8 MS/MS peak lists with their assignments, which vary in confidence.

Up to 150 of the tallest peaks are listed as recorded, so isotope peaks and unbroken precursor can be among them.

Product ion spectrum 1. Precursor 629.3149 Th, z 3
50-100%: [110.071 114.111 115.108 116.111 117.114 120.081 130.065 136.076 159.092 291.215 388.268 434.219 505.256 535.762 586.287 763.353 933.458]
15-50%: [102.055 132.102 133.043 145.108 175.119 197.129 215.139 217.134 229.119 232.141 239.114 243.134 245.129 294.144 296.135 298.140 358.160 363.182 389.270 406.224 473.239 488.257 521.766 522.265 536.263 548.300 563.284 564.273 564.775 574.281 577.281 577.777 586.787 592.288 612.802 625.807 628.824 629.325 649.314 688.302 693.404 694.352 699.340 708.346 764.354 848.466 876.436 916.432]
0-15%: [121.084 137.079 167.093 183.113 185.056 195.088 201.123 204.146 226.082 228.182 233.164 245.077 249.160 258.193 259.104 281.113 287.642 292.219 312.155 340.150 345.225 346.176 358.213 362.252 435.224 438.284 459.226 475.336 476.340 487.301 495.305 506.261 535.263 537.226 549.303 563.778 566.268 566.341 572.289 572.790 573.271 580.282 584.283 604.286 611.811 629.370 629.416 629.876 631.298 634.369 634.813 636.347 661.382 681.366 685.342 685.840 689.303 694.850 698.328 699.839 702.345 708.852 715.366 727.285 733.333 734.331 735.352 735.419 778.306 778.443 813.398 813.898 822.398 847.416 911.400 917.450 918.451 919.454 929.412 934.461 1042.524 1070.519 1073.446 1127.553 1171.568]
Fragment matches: 102.055: immonium E, 110.071: immonium H, 114.111: reporter ion, 115.108: reporter ion, 116.111: reporter ion, 117.114: reporter ion, 120.081: immonium F, 121.084: immonium F isotope, 132.102: y1, 145.108: whole tag, 167.093: internal GH-CO, 195.088: internal GH, 204.146: a1, 217.134: internal PF-CO, 232.141: b1, 239.114: internal HT, 243.134: y2-H2O, 245.129: internal PF, 259.104: internal SGN, 296.135: internal GHT, 340.150: y3-H2O, 346.176: internal TPF, 358.160: y3, 358.213: internal PFL, 363.182: b2, 406.224: a3, 434.219: b3, 435.224: b3 isotope, 505.256: b4, 506.261: b4 isotope, 535.762: b10 2+, 536.263: b10 2+ isotope, 574.281: b5-H2O, 577.281: b11-H2O 2+, 586.287: b11 2+, 586.787: b11 2+ isotope, 592.288: b5, 625.807: b12-H2O 2+, 631.298: b6-H2O, 634.813: b12 2+, 649.314: b6, 699.340: b13-H2O 2+, 699.839: b13-H2O 2+ isotope, 708.346: b13 2+, 708.852: b13 2+ isotope, 715.366: y6, 763.353: b7, 764.354: b7 isotope, 813.398: b15 2+, 813.898: b15 2+ isotope, 876.436: b8, 916.432: b9-NH3, 933.458: b9, 934.461: b9 isotope, 1042.524: a10, 1070.519: b10, 1171.568: b11
Best match: (itraq4)-SMAASGNLGHTPFLD(-h2o)EL - 75%; else (itraq4)-SMAASGNLGHTPFLDE(-h2o)L - 15%
Measured neutral mass: 1884.923 Da

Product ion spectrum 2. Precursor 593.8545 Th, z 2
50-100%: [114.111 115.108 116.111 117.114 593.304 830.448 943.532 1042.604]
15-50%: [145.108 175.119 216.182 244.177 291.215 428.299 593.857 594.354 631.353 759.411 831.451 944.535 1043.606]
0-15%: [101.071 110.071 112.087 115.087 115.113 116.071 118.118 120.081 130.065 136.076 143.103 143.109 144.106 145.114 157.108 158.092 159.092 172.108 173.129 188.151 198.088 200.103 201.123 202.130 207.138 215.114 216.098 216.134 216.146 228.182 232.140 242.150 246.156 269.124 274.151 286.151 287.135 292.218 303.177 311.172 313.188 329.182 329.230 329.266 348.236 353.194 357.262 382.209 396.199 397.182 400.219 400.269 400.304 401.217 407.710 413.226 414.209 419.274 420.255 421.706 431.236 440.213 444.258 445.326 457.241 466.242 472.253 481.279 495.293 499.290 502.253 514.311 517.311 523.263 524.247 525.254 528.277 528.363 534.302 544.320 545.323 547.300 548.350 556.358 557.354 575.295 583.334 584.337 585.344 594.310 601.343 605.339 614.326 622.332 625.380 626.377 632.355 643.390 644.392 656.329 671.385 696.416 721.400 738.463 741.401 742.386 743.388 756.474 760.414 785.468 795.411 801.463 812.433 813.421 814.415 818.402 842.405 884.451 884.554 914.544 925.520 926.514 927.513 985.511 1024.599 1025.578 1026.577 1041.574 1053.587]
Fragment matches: 101.071: immonium Q, 112.087: immonium R-NH3, 114.111: reporter ion, 115.108: reporter ion, 115.113: reporter ion, 116.111: reporter ion, 117.114: reporter ion, 118.118: reporter ion isotope, 145.108: whole tag, 157.108: y1-H2O, 158.092: y1-NH3, 172.108: internal AQ-CO, 173.129: internal SI-CO, 175.119: y1, 198.088: internal QS-H2O, 200.103: internal AQ, 201.123: internal SI, 215.114: y2-NH3, 216.098: internal QS, 216.182: a1, 232.140: y2, 242.150: internal IQ, 244.177: b1, 269.124: internal AQS-H2O, 286.151: y3-NH3, 287.135: internal AQS, 303.177: y3, 311.172: internal QSI-H2O, 313.188: internal LAQ, 329.182: internal QSI, 329.266: a2, 357.262: b2, 400.219: internal LAQS, 400.304: a3, 413.226: y4-H2O, 414.209: y4-NH3, 428.299: b3, 431.236: y4, 457.241: internal QSIQ, 528.363: a4, 544.320: y5, 545.323: y5 isotope, 556.358: b4, 585.344: parent-NH3 2+, 593.857: parent 2+, 594.354: parent 2+ isotope, 614.326: y6-NH3, 625.380: b5-H2O, 631.353: y6, 632.355: y6 isotope, 643.390: b5, 644.392: b5 isotope, 738.463: b6-H2O, 741.401: y7-H2O, 742.386: y7-NH3, 743.388: y7-NH3 isotope, 756.474: b6, 759.411: y7, 760.414: y7 isotope, 812.433: y8-H2O, 813.421: y8-NH3, 830.448: y8, 831.451: y8 isotope, 925.520: y9-H2O, 926.514: y9-NH3, 927.513: y9-NH3 isotope, 943.532: y9, 944.535: y9 isotope
Best match: (itraq4)-VLAQSIQAGR - 99%
Elemental formula: C48[13C]3H91N16[15N]O15
Calculated mass: 1185.6952 Da
Precursor error: -0.6 ppm
Measured neutral mass: 1185.694 Da

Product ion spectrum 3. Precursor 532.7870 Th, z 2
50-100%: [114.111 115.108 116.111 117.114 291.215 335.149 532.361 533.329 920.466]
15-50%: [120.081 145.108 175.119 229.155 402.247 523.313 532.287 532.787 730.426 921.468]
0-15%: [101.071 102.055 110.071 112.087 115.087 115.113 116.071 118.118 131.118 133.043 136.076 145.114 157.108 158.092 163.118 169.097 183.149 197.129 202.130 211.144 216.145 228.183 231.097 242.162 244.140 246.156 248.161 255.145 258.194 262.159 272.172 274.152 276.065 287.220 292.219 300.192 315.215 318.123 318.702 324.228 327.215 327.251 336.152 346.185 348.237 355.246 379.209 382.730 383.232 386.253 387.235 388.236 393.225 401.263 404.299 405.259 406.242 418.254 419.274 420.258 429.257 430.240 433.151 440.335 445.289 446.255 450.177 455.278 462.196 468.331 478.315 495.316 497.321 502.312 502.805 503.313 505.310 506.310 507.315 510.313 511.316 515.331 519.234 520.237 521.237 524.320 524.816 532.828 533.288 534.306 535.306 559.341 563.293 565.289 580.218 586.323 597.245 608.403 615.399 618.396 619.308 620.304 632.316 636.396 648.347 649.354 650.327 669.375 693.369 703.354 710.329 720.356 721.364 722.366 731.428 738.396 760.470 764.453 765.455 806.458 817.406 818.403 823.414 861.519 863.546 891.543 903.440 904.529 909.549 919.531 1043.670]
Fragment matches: 112.087: immonium R-NH3, 114.111: reporter ion, 115.108: reporter ion, 115.113: reporter ion, 116.111: reporter ion, 117.114: reporter ion, 118.118: reporter ion isotope, 120.081: immonium F, 133.043: immonium C(cam), 145.108: whole tag, 157.108: y1-H2O, 158.092: y1-NH3, 175.119: y1, 242.162: b1, 318.123: y2-NH3, 327.251: a2, 335.149: y2, 336.152: y2 isotope, 355.246: b2, 433.151: y3-NH3, 440.335: a3, 450.177: y3, 468.331: b3, 532.787: parent 2+, 533.288: parent 2+ isotope, 580.218: y4-NH3, 597.245: y4, 615.399: b4, 710.329: y5, 730.426: b5, 731.428: b5 isotope, 823.414: y6
Best match: (itraq4)-PIIFDC(cam)R - 99%
Elemental formula: C45[13C]3H77N12[15N]O12S
Calculated mass: 1063.5606 Da
Precursor error: -1.1 ppm
Measured neutral mass: 1063.559 Da

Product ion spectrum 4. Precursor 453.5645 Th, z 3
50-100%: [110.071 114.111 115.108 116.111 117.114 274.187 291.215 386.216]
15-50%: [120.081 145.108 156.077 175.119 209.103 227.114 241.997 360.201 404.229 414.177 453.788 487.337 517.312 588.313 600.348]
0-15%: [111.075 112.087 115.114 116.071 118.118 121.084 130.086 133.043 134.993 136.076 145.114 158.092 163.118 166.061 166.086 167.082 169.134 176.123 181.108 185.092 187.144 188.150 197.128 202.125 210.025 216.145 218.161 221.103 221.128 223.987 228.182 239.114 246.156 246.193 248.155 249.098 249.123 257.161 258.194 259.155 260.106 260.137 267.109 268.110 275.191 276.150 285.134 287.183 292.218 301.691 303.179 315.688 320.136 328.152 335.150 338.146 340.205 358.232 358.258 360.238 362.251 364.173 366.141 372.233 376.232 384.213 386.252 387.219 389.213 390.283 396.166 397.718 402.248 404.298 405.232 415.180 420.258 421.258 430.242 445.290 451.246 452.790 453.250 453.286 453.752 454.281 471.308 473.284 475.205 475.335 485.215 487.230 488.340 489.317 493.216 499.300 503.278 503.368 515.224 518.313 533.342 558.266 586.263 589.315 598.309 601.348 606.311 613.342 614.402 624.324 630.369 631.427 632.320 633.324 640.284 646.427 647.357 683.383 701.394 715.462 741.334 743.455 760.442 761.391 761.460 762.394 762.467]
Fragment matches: 110.071: immonium H, 111.075: immonium H isotope, 114.111: reporter ion, 115.108: reporter ion, 115.114: reporter ion, 116.111: reporter ion, 117.114: reporter ion, 118.118: reporter ion isotope, 120.081: immonium F, 121.084: immonium F isotope, 145.108: whole tag, 156.077: y1, 209.103: y2-H2O, 218.161: a1, 227.114: y2, 246.156: b1, 303.179: b2, 320.136: internal EHA-H2O, 338.146: internal EHA, 364.173: y3, 376.232: a3, 386.216: b3-H2O, 387.219: b3-H2O isotope, 396.166: internal FEH-H2O, 404.229: b3, 405.232: b3 isotope, 414.177: internal FEH, 415.180: internal FEH isotope, 475.205: y4-H2O, 485.215: internal FEHA, 489.317: a4, 493.216: y4, 499.300: b4-H2O, 515.224: internal TFEH, 517.312: b4, 518.313: b4 isotope, 600.348: b5-H2O, 601.348: b5-H2O isotope, 640.284: y5, 701.394: b6-H2O, 741.334: y6
Best match: (itraq4)-TGTITTFEHAH - 99%
Elemental formula: C57[13C]3H91N16[15N]O19
Calculated mass: 1357.6748 Da
Precursor error: -2.3 ppm
Measured neutral mass: 1357.672 Da

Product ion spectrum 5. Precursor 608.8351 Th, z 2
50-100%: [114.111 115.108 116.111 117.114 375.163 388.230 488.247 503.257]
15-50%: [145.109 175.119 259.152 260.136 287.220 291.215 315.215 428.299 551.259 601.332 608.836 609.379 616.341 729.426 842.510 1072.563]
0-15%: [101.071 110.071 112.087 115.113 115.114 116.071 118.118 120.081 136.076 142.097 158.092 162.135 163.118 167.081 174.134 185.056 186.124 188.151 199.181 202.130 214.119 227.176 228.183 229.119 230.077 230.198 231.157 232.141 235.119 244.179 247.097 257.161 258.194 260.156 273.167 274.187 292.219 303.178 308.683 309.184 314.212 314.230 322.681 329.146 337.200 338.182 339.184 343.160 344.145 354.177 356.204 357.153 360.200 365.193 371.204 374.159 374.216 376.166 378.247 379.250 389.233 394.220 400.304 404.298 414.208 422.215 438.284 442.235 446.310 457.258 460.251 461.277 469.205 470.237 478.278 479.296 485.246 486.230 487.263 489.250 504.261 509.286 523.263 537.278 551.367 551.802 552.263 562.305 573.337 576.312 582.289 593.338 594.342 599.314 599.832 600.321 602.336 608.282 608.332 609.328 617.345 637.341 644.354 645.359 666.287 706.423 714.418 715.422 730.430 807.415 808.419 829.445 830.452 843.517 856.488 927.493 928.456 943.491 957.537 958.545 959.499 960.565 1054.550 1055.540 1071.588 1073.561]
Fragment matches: 112.087: immonium R-NH3, 114.111: reporter ion, 115.108: reporter ion, 115.113: reporter ion, 115.114: reporter ion, 116.111: reporter ion, 117.114: reporter ion, 118.118: reporter ion isotope, 145.109: whole tag, 158.092: y1-NH3, 175.119: y1, 186.124: internal NV-CO, 199.181: internal LL-CO, 214.119: internal NV, 227.176: internal LL, 229.119: internal DL, 230.077: internal N(deam)N, 232.141: a1, 257.161: y2-NH3, 260.136: b1, 274.187: y2, 329.146: internal N(deam)NV, 343.160: internal LN(deam)N, 357.153: b2-H2O, 371.204: y3-NH3, 375.163: b2, 376.166: b2 isotope, 388.230: y3, 389.233: y3 isotope, 460.251: a3, 470.237: b3-H2O, 485.246: y4-H2O, 486.230: y4-NH3, 488.247: b3, 489.250: b3 isotope, 503.257: y4, 504.261: y4 isotope, 573.337: a4, 599.314: y5-NH3, 599.832: parent-H2O 2+, 600.321: y5-NH3 isotope, 601.332: b4, 602.336: b4 isotope, 608.836: parent 2+, 616.341: y5, 617.345: y5 isotope, 714.418: b5, 715.422: b5 isotope, 729.426: y6, 730.430: y6 isotope, 829.445: b6, 830.452: b6 isotope, 842.510: y7, 843.517: y7 isotope, 943.491: b7, 957.537: y8, 958.545: y8 isotope
Best match: (itraq4)-DDLLLN(deam)NVR - 99%
Elemental formula: C49[13C]3H89N14[15N]O18
Calculated mass: 1215.6581 Da
Precursor error: -2.0 ppm
Measured neutral mass: 1215.656 Da

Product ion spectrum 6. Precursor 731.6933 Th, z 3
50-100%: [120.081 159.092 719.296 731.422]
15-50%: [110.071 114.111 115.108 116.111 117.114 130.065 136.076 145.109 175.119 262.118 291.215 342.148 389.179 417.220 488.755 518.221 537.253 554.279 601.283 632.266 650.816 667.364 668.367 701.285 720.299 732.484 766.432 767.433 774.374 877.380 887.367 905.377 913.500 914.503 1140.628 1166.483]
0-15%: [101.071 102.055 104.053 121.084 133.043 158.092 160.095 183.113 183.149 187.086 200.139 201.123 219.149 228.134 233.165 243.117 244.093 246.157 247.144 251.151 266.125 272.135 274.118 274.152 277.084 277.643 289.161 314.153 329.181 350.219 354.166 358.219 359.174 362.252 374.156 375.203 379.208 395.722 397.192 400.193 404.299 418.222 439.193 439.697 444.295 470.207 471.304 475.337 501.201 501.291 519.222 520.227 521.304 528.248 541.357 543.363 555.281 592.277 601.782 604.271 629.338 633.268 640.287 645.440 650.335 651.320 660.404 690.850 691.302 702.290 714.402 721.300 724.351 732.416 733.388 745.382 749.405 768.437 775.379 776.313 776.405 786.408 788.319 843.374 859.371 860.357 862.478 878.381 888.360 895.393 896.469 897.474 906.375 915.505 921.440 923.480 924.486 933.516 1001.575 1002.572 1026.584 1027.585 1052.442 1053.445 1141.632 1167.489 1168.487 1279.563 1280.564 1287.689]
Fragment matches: 101.071: immonium Q, 102.055: immonium E, 110.071: immonium H, 114.111: reporter ion, 115.108: reporter ion, 116.111: reporter ion, 117.114: reporter ion, 120.081: immonium F, 121.084: immonium F isotope, 145.109: whole tag, 158.092: y1-NH3, 159.092: immonium W, 160.095: immonium W isotope, 175.119: y1, 200.139: internal NL-CO, 219.149: internal FV-CO, 228.134: internal NL, 244.093: internal EN, 246.157: a1, 247.144: internal FV, 251.151: internal IH, 262.118: internal FN, 266.125: internal HQ, 272.135: y2-NH3, 274.118: internal SW, 274.152: b1, 277.643: y4 2+, 289.161: y2, 350.219: internal VIH, 375.203: y6-NH3 2+, 379.208: internal IHQ, 389.179: b2, 400.193: y3-NH3, 417.220: y3, 418.222: y3 isotope, 518.221: b3, 519.222: b3 isotope, 537.253: y4-NH3, 554.279: y4, 555.281: y4 isotope, 604.271: a4, 632.266: b4, 633.268: b4 isotope, 650.335: y5-NH3, 667.364: y5, 668.367: y5 isotope, 691.302: a5, 701.285: b5-H2O, 702.290: b5-H2O isotope, 719.296: b5, 720.299: b5 isotope, 721.300: b5 2nd isotope, 749.405: y6-NH3, 766.432: y6, 767.433: y6 isotope, 768.437: y6 2nd isotope, 877.380: a6, 878.381: a6 isotope, 887.367: b6-H2O, 896.469: y7-NH3, 897.474: y7-NH3 isotope, 905.377: b6, 906.375: b6 isotope, 913.500: y7, 914.503: y7 isotope, 915.505: y7 2nd isotope, 1026.584: y8, 1027.585: y8 isotope, 1052.442: b7, 1053.445: b7 isotope, 1140.628: y9, 1141.632: y9 isotope, 1166.483: b8, 1167.489: b8 isotope, 1168.487: b8 2nd isotope, 1279.563: b9, 1280.564: b9 isotope, 1287.689: y10
Best match: (itraq4)-EDENSWFNLFVIHQNR via the M+1 peak - 99%
Elemental formula: C96[13C]3H142N27[15N]O29
Calculated mass: 2191.0569 Da
Measured neutral mass: 2192.058 Da (M+1 peak)

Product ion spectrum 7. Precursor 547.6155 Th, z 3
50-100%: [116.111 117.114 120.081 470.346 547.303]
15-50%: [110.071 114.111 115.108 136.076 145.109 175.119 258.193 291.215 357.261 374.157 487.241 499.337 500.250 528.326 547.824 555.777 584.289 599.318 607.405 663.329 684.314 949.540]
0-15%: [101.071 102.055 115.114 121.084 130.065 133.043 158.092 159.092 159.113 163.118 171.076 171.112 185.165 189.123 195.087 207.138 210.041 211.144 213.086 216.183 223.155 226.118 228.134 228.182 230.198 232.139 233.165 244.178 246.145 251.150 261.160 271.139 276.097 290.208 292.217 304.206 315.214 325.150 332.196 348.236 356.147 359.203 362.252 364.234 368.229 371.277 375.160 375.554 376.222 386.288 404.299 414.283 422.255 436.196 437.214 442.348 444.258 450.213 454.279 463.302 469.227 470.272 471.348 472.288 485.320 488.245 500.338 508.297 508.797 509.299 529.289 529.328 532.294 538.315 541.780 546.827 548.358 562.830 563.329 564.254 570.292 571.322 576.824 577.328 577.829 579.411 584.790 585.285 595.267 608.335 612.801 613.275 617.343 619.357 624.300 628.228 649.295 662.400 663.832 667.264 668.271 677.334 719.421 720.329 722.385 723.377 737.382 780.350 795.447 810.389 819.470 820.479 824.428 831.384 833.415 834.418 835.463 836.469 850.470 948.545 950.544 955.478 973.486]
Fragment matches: 110.071: immonium H, 114.111: reporter ion, 115.108: reporter ion, 115.114: reporter ion, 116.111: reporter ion, 117.114: reporter ion, 133.043: immonium C(cam), 145.109: whole tag, 159.092: immonium W, 171.112: y2-H2O, 189.123: y2, 230.198: a1, 258.193: b1, 315.214: b2, 386.288: a3, 414.283: b3, 528.326: b4, 529.328: b4 isotope, 555.777: b9 2+, 584.289: b10 2+, 584.790: b10 2+ isotope, 677.334: b11 2+, 795.447: b7-H2O, 955.478: b8-H2O, 973.486: b8
Best match: (itraq4)-LGVNPTSC(cam)HGWVLG - 99%
Elemental formula: C70[13C]3H113N20[15N]O20S
Calculated mass: 1639.8262 Da
Precursor error: -1.0 ppm
Measured neutral mass: 1639.825 Da

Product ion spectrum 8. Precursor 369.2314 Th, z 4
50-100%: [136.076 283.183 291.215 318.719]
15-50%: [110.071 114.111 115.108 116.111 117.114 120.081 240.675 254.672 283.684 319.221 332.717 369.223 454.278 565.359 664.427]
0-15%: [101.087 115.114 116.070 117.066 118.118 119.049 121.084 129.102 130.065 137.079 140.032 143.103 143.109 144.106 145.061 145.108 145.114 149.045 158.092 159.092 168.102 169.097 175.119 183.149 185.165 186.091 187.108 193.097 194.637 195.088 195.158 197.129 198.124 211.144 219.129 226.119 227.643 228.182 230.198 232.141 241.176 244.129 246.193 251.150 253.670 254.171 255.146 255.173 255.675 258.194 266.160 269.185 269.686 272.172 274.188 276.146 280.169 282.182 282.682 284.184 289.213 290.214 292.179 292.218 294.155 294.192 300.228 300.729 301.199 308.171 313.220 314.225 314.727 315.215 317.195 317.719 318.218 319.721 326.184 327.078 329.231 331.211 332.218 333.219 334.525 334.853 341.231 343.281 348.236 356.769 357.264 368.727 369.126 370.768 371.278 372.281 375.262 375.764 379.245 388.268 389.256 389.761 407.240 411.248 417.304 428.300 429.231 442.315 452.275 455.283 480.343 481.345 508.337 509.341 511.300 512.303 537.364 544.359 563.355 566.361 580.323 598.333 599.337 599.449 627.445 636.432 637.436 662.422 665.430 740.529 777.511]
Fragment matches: 110.071: immonium H, 114.111: reporter ion, 115.108: reporter ion, 115.114: reporter ion, 116.111: reporter ion, 117.066: internal SG-CO, 117.114: reporter ion, 118.118: reporter ion isotope, 136.076: immonium Y, 137.079: immonium Y isotope, 145.061: internal SG, 145.108: whole tag, 169.097: internal VS-H2O, 187.108: internal VS, 195.088: internal HG, 219.129: y2-NH3 2+, 226.119: internal VSG-H2O, 227.643: y2 2+, 230.198: a1, 244.129: internal VSG, 251.150: internal LH, 254.672: b3 2+, 255.173: b3 2+ isotope, 255.675: b3 2+ 2nd isotope, 258.194: b1, 274.188: y1-NH3, 283.183: b4 2+, 283.684: b4 2+ isotope, 284.184: b4 2+ 2nd isotope, 291.215: y1, 292.218: y1 isotope, 294.155: internal HGV, 308.171: internal LHG, 332.717: b5 2+, 333.219: b5 2+ isotope, 343.281: a2, 371.278: b2, 372.281: b2 isotope, 389.256: b6 2+, 389.761: b6 2+ isotope, 407.240: internal LHGV, 454.278: y2, 455.283: y2 isotope, 480.343: a3, 481.345: a3 isotope, 508.337: b3, 509.341: b3 isotope, 511.300: y3, 512.303: y3 isotope, 537.364: a4, 565.359: b4, 566.361: b4 isotope, 580.323: y4-H2O, 598.333: y4, 599.337: y4 isotope, 636.432: a5, 637.436: a5 isotope, 664.427: b5, 665.430: b5 isotope, 777.511: b6
Best match: (itraq4)-ILHGVIVSGYK(itraq4) - 99%
Elemental formula: C64[13C]6H116N16[15N]2O16
Calculated mass: 1472.8959 Da
Precursor error: +0.4 ppm
Measured neutral mass: 1472.896 Da

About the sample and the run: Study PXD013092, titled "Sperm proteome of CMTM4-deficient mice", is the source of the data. Biological source: Mus musculus. The sample: material: sperm; itraq mix: Cmtm4 knockout and wild type. Peptides were generated by digestion with trypsin. Acquisition was done on Q Exactive.